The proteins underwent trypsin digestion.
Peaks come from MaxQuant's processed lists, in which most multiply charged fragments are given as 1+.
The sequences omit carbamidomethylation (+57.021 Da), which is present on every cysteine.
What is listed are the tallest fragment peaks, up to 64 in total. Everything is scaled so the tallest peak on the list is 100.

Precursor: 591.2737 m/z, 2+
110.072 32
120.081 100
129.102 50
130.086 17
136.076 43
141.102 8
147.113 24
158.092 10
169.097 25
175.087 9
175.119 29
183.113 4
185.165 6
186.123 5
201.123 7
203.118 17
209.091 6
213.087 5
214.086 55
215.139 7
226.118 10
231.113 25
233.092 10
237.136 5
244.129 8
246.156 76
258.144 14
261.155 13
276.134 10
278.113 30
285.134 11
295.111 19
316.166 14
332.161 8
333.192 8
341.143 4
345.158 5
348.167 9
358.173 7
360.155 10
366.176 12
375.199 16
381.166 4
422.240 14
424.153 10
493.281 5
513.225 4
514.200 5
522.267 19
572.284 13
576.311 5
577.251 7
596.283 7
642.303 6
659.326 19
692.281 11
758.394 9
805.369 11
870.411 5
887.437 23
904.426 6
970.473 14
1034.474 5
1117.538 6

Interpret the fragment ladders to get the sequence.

The 2+ precursor at m/z 591.2737 corresponds to a neutral mass of 1180.533 Da.

y series, C-terminal residue first, counted from water plus a proton (19.018):
y1 147.113: +128.095 = K
y2 261.155: +114.042 = N
y3 375.199: +114.044 = N
y4 522.267: +147.068 = F
y5 659.326: +137.059 = H
y6 758.394: +99.068 = V
y7 887.437: +129.043 = E
y8 1034.474: +147.037 = M(+15.99)
Last y ion to MH+: 147.07 = F

Stepping through the b ions from the N-terminus, beginning from a proton (1.007):
b2 295.111: +294.104 = maybe F + M(+15.99), or M + Y; order not shown
b3 424.153: +129.042 = E

FM[+15.9949]EVHFNNK is the matched peptide, and its calculated mass is 1180.534 Da.

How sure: 0.99
Matched peaks:
120.08 immonium F
129.10 y1-H2O
110.07 immonium H
231.11 b2-CH4SO
147.11 y1
887.44 y7
659.33 y5
295.11 b2
522.27 y4
130.09 y1-NH3
375.20 y3
970.47 y8-CH4SO
261.16 y2
366.18 EVH internal
424.15 b3
360.16 b3-CH4SO
348.17 EVH-H2O internal
758.39 y6
244.13 y2-NH3
596.28 b5-CH4SO
358.17 y3-NH3
642.30 y5-NH3
870.41 y7-NH3
1034.47 y8